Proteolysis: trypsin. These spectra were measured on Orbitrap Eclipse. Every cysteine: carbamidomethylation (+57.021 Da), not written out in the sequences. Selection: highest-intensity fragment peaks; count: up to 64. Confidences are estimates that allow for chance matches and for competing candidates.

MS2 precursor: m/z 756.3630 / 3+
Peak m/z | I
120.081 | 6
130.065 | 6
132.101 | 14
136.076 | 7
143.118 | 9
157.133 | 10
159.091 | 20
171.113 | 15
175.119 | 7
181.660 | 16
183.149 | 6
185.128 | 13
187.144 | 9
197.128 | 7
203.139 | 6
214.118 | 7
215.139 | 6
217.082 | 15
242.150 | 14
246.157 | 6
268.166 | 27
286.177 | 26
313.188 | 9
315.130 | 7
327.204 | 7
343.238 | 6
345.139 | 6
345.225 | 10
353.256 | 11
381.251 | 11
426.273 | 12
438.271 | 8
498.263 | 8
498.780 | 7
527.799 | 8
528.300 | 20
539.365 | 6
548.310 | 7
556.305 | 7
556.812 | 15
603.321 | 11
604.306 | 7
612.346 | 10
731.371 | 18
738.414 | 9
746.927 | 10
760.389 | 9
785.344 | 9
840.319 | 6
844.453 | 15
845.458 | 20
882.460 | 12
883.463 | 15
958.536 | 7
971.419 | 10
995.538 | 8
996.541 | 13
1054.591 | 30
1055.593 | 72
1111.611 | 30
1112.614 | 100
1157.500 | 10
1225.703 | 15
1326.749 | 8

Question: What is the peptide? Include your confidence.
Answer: VAAALLDQEAQWWSGHDDAAL
Match probability: 99%
Also possible: -

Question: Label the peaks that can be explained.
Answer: 132.10 = y1, 143.12 = a2, 159.09 = imm(W), 171.11 = b2, 203.14 = y2, 242.15 = b3, 313.19 = b4, 426.27 = b5, 785.34 = y8, 971.42 = y9, 1157.50 = y10
Probably mixed in: LATLGPLLQDLEAR [z=2] - 175.12 = y1, 185.13 = b2, 246.16 = y2, 286.18 = b3, 731.37 = y6, 844.45 = y7, 1054.59 = y9, 1111.61 = y10